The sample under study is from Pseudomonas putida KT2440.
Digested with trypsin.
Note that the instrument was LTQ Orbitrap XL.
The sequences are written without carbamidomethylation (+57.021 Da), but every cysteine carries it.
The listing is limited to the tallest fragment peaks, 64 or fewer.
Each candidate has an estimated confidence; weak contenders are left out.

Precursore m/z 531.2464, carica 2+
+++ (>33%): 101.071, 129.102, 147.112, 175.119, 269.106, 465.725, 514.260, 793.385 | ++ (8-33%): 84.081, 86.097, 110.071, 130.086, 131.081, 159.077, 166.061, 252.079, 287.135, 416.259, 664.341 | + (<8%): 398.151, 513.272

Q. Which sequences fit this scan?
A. {"MHEQYTPR": "98%"}

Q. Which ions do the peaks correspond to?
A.
175.119,y1
664.341,y5
793.385,y6
465.725,y7++
269.106,b2
398.151,b3
101.071,imm. Q
110.071,imm. H

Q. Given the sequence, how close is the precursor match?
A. The error is +2.1 ppm relative to the theoretical m/z of 531.2453.